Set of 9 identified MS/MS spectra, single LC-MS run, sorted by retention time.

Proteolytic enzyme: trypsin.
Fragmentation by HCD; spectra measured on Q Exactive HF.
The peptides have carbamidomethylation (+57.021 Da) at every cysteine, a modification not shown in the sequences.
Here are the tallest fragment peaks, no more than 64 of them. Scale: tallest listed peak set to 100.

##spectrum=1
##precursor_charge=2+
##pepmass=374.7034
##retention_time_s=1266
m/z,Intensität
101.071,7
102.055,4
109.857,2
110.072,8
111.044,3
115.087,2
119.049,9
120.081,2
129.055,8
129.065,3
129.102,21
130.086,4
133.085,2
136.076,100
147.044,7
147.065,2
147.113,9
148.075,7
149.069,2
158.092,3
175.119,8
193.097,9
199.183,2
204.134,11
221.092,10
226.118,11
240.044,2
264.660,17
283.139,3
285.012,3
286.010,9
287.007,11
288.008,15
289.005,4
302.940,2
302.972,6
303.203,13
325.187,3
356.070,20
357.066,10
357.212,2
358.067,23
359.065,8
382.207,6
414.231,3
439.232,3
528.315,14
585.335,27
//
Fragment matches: 101.071: Q immonium, 129.102: y1-H2O, 130.086: y1-NH3, 136.076: Y immonium, 147.113: y1, 193.097: a2, 204.134: y2, 221.092: b2, 226.118: internal PQ, 264.660: y5++, 283.139: internal GPQ, 303.203: y3, 325.187: internal PQV, 382.207: internal GPQV, 414.231: y4-NH3, 528.315: y5, 585.335: y6
Best candidate: YGPQVGK (very high)

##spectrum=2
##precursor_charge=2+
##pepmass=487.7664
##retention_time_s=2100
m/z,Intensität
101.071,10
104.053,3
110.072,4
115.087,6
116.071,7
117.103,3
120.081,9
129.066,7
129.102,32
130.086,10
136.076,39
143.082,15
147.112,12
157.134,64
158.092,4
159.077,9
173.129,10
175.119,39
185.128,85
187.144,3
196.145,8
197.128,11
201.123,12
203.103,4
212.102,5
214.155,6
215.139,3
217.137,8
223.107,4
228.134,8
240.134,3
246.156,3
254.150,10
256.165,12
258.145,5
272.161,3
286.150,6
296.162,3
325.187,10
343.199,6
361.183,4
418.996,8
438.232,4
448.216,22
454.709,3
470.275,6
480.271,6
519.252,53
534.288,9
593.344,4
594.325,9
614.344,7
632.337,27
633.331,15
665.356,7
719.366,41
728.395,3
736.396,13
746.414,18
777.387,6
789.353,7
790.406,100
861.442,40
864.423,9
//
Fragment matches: 115.087: internal AA-CO, 143.082: internal AA, 157.134: a2, 158.092: y1-NH3, 159.077: internal AS, 173.129: internal SL-CO, 175.119: y1, 185.128: b2, 201.123: internal SL, 254.150: internal ASL-H2O, 256.165: b3, 272.161: internal ASL, 286.150: y2-H2O, 325.187: b4-H2O, 343.199: b4, 361.183: y3, 448.216: y4, 519.252: y5, 614.344: b7, 632.337: y6, 719.366: y7, 790.406: y8, 861.442: y9
Best candidate: IAASLASGER (very high)

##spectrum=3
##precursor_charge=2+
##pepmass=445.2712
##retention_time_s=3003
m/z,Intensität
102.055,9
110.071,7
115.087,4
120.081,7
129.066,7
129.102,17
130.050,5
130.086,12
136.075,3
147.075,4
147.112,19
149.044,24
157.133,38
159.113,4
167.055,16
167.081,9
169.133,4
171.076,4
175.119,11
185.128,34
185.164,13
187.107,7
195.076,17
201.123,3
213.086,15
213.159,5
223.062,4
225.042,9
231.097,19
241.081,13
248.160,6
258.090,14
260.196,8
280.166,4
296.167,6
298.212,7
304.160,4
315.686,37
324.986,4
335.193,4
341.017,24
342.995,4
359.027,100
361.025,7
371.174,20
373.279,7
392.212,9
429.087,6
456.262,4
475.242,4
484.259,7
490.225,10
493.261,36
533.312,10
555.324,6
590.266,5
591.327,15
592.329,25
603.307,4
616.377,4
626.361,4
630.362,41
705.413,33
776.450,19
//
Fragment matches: 129.102: y1-H2O, 130.086: y1-NH3, 147.112: y1, 157.133: a2, 185.128: b2, 248.160: y2, 298.212: b3, 335.193: y3, 392.212: y4, 493.261: y5, 592.329: y6, 705.413: y7, 776.450: y8
Best candidate: LALVTGSTK (very high)

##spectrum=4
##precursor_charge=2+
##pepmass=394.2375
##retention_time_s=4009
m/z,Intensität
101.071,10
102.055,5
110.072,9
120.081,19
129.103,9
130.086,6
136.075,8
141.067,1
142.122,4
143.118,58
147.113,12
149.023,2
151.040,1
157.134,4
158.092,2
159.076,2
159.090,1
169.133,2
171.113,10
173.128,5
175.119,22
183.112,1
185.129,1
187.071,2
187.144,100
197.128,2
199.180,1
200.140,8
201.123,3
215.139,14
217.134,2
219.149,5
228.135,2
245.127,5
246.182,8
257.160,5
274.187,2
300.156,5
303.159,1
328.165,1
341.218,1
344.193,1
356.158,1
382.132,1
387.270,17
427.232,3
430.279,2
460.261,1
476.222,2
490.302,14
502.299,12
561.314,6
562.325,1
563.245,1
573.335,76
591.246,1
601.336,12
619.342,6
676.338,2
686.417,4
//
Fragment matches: 157.134: internal LA-CO, 158.092: y1-NH3, 159.076: internal AD-CO, 175.119: y1, 185.129: internal LA, 187.071: internal AD, 187.144: a2, 197.128: b2-H2O, 215.139: b2, 257.160: y2-NH3, 274.187: y2, 300.156: internal LAD, 387.270: y3, 502.299: y4, 573.335: y5, 686.417: y6
Best candidate: TLADIVR (very high)

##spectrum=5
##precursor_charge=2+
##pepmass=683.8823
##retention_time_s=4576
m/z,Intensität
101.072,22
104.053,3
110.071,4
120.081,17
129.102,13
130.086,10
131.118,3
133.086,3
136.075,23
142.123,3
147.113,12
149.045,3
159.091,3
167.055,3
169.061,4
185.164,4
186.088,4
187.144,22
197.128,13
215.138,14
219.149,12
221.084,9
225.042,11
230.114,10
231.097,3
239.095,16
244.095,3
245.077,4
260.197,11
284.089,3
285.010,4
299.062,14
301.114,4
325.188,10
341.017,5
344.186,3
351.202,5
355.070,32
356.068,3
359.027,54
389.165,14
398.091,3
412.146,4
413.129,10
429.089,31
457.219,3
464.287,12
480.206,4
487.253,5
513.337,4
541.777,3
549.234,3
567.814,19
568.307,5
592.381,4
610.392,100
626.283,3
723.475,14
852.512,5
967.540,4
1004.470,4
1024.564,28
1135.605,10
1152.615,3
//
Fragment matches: 101.072: Q immonium, 129.102: y1-H2O, 130.086: y1-NH3, 147.113: y1, 186.088: internal QG, 187.144: a2, 197.128: b2-H2O, 215.138: b2, 230.114: internal TQ, 245.077: internal DE, 260.197: y2, 301.114: internal QGD, 325.188: b3-H2O, 351.202: internal PPGV, 464.287: internal PPGVI, 513.337: y5, 567.814: y11-H2O++, 568.307: y11-NH3++, 610.392: y6, 626.283: b6-H2O, 723.475: y7, 852.512: y8, 967.540: y9, 1024.564: y10, 1135.605: y11-NH3, 1152.615: y11
Best candidate: LTQGDELPPGVIK (very high)

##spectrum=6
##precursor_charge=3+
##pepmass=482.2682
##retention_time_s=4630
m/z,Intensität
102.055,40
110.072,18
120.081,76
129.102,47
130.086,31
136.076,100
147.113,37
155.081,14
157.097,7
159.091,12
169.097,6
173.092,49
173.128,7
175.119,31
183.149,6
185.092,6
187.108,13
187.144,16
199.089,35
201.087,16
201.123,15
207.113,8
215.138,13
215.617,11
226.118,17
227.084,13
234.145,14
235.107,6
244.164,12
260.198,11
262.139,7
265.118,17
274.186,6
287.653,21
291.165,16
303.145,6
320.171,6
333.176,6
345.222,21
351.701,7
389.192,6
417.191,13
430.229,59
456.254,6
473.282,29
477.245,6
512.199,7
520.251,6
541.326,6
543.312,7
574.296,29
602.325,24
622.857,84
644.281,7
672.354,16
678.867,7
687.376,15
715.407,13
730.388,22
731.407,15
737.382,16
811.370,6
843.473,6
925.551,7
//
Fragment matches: 102.055: E immonium, 136.076: Y immonium, 173.092: a2, 175.119: y1, 201.087: b2, 274.186: y2, 345.222: y3, 456.254: y4-NH3, 473.282: y4, 520.251: b4, 541.326: y9++, 602.325: y5, 622.857: y10++, 678.867: y11-NH3++, 687.376: y11++, 715.407: y6, 730.388: b6, 843.473: b7, 925.551: y8
Best candidate: AEYRPLLEQAVR (very high)

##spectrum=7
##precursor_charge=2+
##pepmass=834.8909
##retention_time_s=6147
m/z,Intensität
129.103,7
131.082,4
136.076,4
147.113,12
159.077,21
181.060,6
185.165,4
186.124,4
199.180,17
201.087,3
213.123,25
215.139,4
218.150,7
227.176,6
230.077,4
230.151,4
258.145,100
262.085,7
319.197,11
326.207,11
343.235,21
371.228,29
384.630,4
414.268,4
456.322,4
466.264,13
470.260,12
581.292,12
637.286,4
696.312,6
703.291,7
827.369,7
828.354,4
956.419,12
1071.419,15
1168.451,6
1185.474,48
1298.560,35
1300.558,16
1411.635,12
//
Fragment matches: 129.103: y1-H2O, 131.082: a2, 147.113: y1, 159.077: b2, 199.180: internal IL-CO, 218.150: y2, 227.176: internal IL, 230.077: internal ND, 230.151: a3, 258.145: b3, 319.197: y3, 343.235: a4, 371.228: b4, 466.264: y4, 581.292: y5, 696.312: y6, 827.369: y7, 1071.419: y9, 1168.451: y10-NH3, 1185.474: y10, 1298.560: y11, 1411.635: y12
Best candidate: TGVILNDEMDDFTAK (very high)

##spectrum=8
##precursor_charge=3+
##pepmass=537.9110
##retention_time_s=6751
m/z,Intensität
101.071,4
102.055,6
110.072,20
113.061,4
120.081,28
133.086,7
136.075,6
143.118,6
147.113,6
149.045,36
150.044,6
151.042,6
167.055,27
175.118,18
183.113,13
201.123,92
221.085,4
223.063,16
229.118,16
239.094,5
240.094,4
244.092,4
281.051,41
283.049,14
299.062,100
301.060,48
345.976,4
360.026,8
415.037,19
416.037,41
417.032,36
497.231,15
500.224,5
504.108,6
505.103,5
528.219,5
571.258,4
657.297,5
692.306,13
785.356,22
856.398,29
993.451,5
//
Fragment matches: 110.072: H immonium, 120.081: F immonium, 136.075: Y immonium, 175.118: y1, 201.123: a2, 229.118: b2, 244.092: internal AGD, 497.231: y8++, 692.306: y12++, 785.356: y6, 856.398: y7, 993.451: y8
Best candidate: DLAGDFHAFYNADR (high)

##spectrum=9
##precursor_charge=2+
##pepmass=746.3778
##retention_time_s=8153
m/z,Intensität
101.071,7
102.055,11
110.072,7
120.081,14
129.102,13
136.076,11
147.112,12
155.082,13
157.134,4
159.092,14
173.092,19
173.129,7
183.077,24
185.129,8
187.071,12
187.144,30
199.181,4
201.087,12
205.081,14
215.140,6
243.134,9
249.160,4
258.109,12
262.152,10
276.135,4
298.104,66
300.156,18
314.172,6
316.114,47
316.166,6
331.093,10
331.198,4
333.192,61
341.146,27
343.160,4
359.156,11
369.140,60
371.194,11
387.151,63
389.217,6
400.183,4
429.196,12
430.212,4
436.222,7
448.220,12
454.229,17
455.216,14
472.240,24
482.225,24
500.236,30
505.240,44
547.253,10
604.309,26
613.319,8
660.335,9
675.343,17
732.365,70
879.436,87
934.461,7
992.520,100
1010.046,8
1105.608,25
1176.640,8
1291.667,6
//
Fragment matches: 102.055: a1, 120.081: F immonium, 129.102: y1-H2O, 147.112: y1, 157.134: internal AI-CO, 159.092: W immonium, 173.092: a2, 183.077: b2-H2O, 185.129: internal AI, 187.071: internal AD, 201.087: b2, 258.109: internal ADA, 276.135: internal FGA, 298.104: b3-H2O, 300.156: internal DAI, 316.114: b3, 316.166: y2-NH3, 333.192: y2, 343.160: internal AVGD, 359.156: a4, 369.140: b4-H2O, 371.194: internal ADAI, 387.151: b4, 389.217: internal LFGA, 430.212: y3-H2O, 448.220: y3, 472.240: a5, 482.225: b5-H2O, 500.236: b5, 505.240: y4, 604.309: y5, 613.319: b6, 675.343: y6, 732.365: y7, 879.436: y8, 992.520: y9, 1105.608: y10, 1176.640: y11, 1291.667: y12
Best candidate: EADAILFGAVGDWK (very high)